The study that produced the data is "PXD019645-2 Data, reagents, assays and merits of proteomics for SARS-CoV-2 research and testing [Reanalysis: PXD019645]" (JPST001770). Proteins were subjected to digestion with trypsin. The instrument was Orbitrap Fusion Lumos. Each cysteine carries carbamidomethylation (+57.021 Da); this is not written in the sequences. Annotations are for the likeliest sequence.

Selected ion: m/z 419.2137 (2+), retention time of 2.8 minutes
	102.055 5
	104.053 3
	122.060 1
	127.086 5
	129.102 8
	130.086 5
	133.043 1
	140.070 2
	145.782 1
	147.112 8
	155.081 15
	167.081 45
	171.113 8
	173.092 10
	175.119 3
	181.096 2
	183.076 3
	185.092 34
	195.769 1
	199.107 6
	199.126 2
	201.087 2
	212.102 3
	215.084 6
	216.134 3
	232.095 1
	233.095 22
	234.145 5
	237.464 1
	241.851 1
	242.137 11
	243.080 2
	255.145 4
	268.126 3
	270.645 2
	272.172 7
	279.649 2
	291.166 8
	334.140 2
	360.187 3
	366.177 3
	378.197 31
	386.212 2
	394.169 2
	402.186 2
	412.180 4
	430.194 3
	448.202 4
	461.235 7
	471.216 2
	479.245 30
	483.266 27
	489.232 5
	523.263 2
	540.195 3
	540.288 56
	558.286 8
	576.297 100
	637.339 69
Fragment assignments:
637.339  y6
540.288  y5
483.266  y4
242.137  y4 2+
173.092  a2
272.172  y2
102.055  a1
255.145  y2-NH3
183.076  b2-H2O
175.119  y1
366.177  int PGPN
201.087  b2
270.645  y5 2+
523.263  y5-NH3
386.212  y3
Possible peptides:
1. EAPGPNPR, 99%
Modifications: none
Monoisotopic mass: 836.4141 Da
Mass error: -1.5 ppm
Share of listed intensity explained: 33%
Bonds covered: 6 of 7
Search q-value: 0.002
Residues whose order the peaks leave open: E1-A2
Likely co-fragmented peptide: EMPTSGSK/2 at m/z 418.69, with y1 147.112, y2 234.145, y3 291.166, y4 378.197, y5 479.245, y6 576.297